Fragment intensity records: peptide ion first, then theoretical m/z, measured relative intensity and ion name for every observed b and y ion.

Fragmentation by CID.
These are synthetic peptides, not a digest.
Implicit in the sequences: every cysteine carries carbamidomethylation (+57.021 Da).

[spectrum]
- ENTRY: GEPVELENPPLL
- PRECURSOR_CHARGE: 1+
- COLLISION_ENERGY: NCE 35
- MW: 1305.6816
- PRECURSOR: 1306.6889
[439.292,1000] <y4>
[512.235,20] <b5>
[553.334,210] <y5>
[625.319,50] <b6>
[682.377,170] <y6>
[754.362,110] <b7>
[795.461,40] <y7>
[868.405,500] <b8>
[924.504,30] <y8>
[965.457,250] <b9>
[1062.510,30] <b10>
[1120.625,280] <y10>
[1175.594,600] <b11>

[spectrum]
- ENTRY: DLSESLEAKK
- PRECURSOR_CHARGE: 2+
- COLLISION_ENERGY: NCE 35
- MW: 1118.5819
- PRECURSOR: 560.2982
[229.118,200] <b2>
[275.208,40] <y2>
[316.150,80] <b3>
[346.245,160] <y3>
[402.727,20] <y7²⁺>
[445.193,30] <b4>
[446.243,820] <y8²⁺>
[475.287,140] <y4>
[502.785,690] <y9²⁺>
[532.225,30] <b5>
[588.372,140] <y5>
[645.309,30] <b6>
[675.404,550] <y6>
[774.352,70] <b7>
[804.446,340] <y7>
[845.389,70] <b8>
[891.478,1000] <y8>
[973.484,30] <b9>

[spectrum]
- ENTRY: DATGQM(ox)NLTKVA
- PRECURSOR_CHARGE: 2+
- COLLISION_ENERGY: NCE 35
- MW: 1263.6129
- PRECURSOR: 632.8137
[189.123,20] <y2>
[288.119,10] <b3>
[317.218,50] <y3>
[418.266,60] <y4>
[473.199,10] <b5>
[531.350,50] <y5>
[538.756,740] <b10²⁺>
[539.782,120] <y10²⁺>
[575.300,170] <y11²⁺>
[588.290,1000] <b11²⁺>
[620.234,20] <b6>
[792.428,20] <y7>
[847.361,100] <b8>
[948.409,260] <b9>
[977.508,30] <y9>
[1076.504,250] <b10>

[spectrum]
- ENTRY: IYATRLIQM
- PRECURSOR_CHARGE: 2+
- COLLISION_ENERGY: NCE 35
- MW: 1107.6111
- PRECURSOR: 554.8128
[277.155,250] <b2>
[278.117,375] <y2>
[480.287,1000] <b8²⁺>
[498.271,250] <y8²⁺>
[718.425,125] <b6>
[831.509,875] <b7>
[832.471,1000] <y7>
[959.567,250] <b8>

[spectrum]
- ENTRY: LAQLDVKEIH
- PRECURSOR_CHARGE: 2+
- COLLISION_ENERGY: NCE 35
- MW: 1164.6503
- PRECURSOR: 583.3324
[185.128,20] <b2>
[269.161,130] <y2>
[313.187,120] <b3>
[370.701,20] <y6²⁺>
[398.203,70] <y3>
[426.271,40] <b4>
[427.243,100] <y7²⁺>
[491.272,240] <y8²⁺>
[505.798,10] <b9²⁺>
[526.298,1000] <y4>
[541.298,50] <b5>
[625.367,150] <y5>
[640.366,70] <b6>
[740.394,330] <y6>
[768.461,20] <b7>
[853.478,270] <y7>
[897.504,230] <b8>
[981.536,40] <y8>
[1010.588,370] <b9>
[1052.573,30] <y9>

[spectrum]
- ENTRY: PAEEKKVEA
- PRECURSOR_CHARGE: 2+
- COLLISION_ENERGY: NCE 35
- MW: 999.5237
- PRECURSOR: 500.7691
[169.097,190] <b2>
[219.098,40] <y2>
[298.140,160] <b3>
[318.166,40] <y3>
[342.190,40] <b6²⁺>
[352.203,40] <y6²⁺>
[391.724,120] <b7²⁺>
[416.724,70] <y7²⁺>
[427.182,240] <b4>
[446.261,180] <y4>
[452.243,460] <y8²⁺>
[456.245,1000] <b8²⁺>
[555.277,140] <b5>
[574.356,200] <y5>
[683.372,140] <b6>
[703.398,230] <y6>
[782.441,240] <b7>
[832.441,400] <y7>
[903.478,150] <y8>

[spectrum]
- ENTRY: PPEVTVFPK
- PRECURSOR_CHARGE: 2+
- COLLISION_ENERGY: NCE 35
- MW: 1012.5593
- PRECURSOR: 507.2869
[195.113,20] <b2>
[244.166,230] <y2>
[245.655,10] <y4²⁺>
[296.179,10] <y5²⁺>
[324.155,70] <b3>
[345.713,30] <y6²⁺>
[391.234,110] <y3>
[410.234,20] <y7²⁺>
[423.224,80] <b4>
[458.761,1000] <y8²⁺>
[490.302,180] <y4>
[524.271,30] <b5>
[591.350,50] <y5>
[623.340,90] <b6>
[690.419,110] <y6>
[770.408,300] <b7>
[819.461,80] <y7>
[916.514,230] <y8>

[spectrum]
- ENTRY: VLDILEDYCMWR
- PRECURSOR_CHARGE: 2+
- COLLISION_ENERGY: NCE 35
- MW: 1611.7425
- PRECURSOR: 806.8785
[328.187,190] <b3>
[361.198,260] <y2>
[441.271,220] <b4>
[492.239,420] <y3>
[554.355,240] <b5>
[586.747,60] <y8²⁺>
[643.289,30] <y9²⁺>
[652.269,390] <y4>
[683.397,230] <b6>
[700.802,90] <y10²⁺>
[757.344,50] <y11²⁺>
[798.424,190] <b7>
[815.333,360] <y5>
[930.360,570] <y6>
[961.488,220] <b8>
[1059.402,1000] <y7>
[1121.518,280] <b9>
[1172.486,720] <y8>
[1252.559,290] <b10>
[1285.570,110] <y9>
[1400.597,190] <y10>
[1438.638,110] <b11>

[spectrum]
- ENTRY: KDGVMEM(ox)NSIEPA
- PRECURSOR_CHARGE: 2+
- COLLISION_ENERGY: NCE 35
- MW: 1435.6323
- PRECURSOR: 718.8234
[244.129,10] <b2>
[301.151,10] <b3>
[316.150,40] <y3>
[400.219,20] <b4>
[429.234,10] <y4>
[504.710,20] <b9²⁺>
[516.266,10] <y5>
[531.260,10] <b5>
[561.252,20] <b10²⁺>
[625.773,120] <b11²⁺>
[630.309,370] <y6>
[660.302,90] <b6>
[674.300,470] <b12²⁺>
[807.338,30] <b7>
[906.387,10] <y8>
[921.380,40] <b8>
[1008.412,20] <b9>
[1037.428,20] <y9>
[1121.497,240] <b10>
[1193.518,20] <y11>
[1250.539,1000] <b11>
[1308.545,10] <y12>

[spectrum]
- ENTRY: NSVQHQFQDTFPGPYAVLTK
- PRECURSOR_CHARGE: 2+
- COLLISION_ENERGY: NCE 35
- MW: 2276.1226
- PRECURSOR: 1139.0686
[361.245,20] <y3>
[460.313,30] <y4>
[531.350,40] <y5>
[566.268,60] <b5>
[694.327,100] <b6>
[715.328,10] <b12²⁺>
[791.466,60] <y7>
[841.395,100] <b7>
[848.488,80] <y8>
[856.438,10] <y15²⁺>
[909.416,40] <b16²⁺>
[924.968,220] <y16²⁺>
[945.540,1000] <y9>
[958.950,30] <b17²⁺>
[969.454,140] <b8>
[988.997,40] <y17²⁺>
[1015.492,30] <b18²⁺>
[1038.531,60] <y18²⁺>
[1066.016,50] <b19²⁺>
[1082.047,70] <y19²⁺>
[1084.481,320] <b9>
[1092.609,270] <y10>
[1185.528,120] <b10>
[1193.656,340] <y11>
[1308.683,200] <y12>
[1332.597,580] <b11>
[1429.650,60] <b12>
[1436.742,110] <y13>
[1486.671,60] <b13>
[1583.810,330] <y14>
[1711.869,130] <y15>
[1746.787,30] <b15>
[1817.824,40] <b16>
[1848.928,90] <y16>
[1916.893,160] <b17>

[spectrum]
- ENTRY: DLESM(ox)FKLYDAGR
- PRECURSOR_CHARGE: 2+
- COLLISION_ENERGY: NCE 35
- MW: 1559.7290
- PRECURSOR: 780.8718
[303.178,714] <y3>
[418.204,143] <y4>
[581.268,500] <y5>
[602.295,500] <y10²⁺>
[666.816,357] <y11²⁺>
[694.352,643] <y6>
[723.358,1000] <y12²⁺>
[739.297,71] <b6>
[822.447,357] <y7>
[969.515,357] <y8>
[980.476,214] <b8>
[1143.539,143] <b9>
[1203.583,143] <y10>
[1258.566,714] <b10>
[1386.625,71] <b12>

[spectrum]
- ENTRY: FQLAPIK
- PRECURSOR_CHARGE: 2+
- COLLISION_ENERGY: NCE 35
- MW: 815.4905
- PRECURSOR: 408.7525
[147.113,20] <y1>
[260.197,20] <y2>
[276.134,520] <b2>
[357.250,90] <y3>
[389.218,90] <b3>
[428.287,190] <y4>
[460.255,40] <b4>
[541.371,1000] <y5>
[669.429,40] <y6>
[670.392,50] <b6>